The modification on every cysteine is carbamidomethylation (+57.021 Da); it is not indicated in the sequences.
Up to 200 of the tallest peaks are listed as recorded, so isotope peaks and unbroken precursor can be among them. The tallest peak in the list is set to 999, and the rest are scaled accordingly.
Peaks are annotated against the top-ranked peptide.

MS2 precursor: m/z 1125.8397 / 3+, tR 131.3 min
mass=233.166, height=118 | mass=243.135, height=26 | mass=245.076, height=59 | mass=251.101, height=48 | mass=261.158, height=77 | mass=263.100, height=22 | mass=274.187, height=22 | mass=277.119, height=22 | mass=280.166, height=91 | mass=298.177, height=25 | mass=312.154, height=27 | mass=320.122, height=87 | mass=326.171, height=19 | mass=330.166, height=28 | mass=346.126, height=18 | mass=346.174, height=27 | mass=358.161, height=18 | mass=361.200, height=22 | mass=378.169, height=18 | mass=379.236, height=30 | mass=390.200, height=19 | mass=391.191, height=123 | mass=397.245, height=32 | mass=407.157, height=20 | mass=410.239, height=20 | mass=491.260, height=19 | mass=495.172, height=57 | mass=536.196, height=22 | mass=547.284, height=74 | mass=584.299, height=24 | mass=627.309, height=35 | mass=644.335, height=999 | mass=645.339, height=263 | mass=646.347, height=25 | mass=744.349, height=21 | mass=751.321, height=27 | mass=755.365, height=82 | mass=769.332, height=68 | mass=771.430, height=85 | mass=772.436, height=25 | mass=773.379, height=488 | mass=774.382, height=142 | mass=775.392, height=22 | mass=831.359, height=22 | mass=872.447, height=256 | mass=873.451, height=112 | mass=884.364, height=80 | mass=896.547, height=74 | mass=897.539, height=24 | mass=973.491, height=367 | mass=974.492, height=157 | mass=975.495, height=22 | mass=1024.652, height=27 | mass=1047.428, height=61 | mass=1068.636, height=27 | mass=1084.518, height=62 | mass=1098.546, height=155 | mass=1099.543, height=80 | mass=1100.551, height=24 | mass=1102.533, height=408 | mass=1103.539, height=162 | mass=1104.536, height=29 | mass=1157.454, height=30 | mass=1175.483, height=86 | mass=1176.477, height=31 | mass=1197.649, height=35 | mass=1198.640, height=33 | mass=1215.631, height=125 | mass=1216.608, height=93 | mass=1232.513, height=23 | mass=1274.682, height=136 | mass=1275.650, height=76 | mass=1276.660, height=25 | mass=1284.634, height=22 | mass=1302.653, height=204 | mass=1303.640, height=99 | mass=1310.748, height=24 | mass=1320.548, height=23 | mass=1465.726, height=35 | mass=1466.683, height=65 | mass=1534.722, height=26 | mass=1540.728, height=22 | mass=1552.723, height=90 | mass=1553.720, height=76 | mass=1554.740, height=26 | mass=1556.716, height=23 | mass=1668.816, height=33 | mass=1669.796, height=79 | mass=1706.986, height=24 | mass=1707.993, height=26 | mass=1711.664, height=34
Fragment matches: 233.166 is a2 | 243.135 is internal EI | 245.076 is internal DE | 251.101 is internal SY | 261.158 is b2 | 263.100 is internal FD | 277.119 is internal FE | 312.154 is internal EIS-H2O | 326.171 is internal VEP | 330.166 is internal EIS | 346.126 is internal ETD | 358.161 is internal DEI | 390.200 is b3 | 391.191 is y3 | 407.157 is internal DYQ | 495.172 is internal TDYD | 547.284 is y5 | 627.309 is y6-NH3 | 644.335 is y6 | 645.339 is y6 13C | 646.347 is y6 13C2 | 751.321 is b6-H2O | 755.365 is y7-H2O | 769.332 is b6 | 773.379 is y7 | 774.382 is y7 13C | 775.392 is y7 13C2 | 872.447 is y8 | 873.451 is y8 13C | 884.364 is b7 | 973.491 is y9 | 974.492 is y9 13C | 975.495 is y9 13C2 | 1047.428 is b8 | 1084.518 is y10-H2O | 1102.533 is y10 | 1103.539 is y10 13C | 1104.536 is y10 13C2 | 1175.483 is b9 | 1176.477 is b9 13C | 1215.631 is y11 | 1232.513 is b10 | 1284.634 is y12-H2O | 1302.653 is y12 | 1465.726 is y13 | 1534.722 is y14-H2O | 1552.723 is y14 | 1553.720 is y14 13C
Peptide candidates: {"LFETDYDYQGSFDEISYSLETVEPGVTDR": "99%"}
Mods: none
Chemical formula: C150H215N33O56
Monoisotopic mass: 3374.4990 Da
Matched intensity: 74%
Cleavages seen: 18 of 28
Protein match: Septation ring formation regulator EzrA (ezrA, Q8DTQ3)
Order taken from the database: L1-F2, T4-Y6, S11-I15, G25-V26, T27-R29

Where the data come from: The biological material was derived from Streptococcus mutans serotype C. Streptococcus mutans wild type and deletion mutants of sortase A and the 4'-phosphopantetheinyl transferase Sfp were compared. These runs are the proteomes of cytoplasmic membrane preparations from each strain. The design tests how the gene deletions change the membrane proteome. Sample details: material: cytoplasmic membrane; medium: Terleckyj defined medium; genotype: srtA deletion. Digest: trypsin. Data were collected on Q Exactive HF.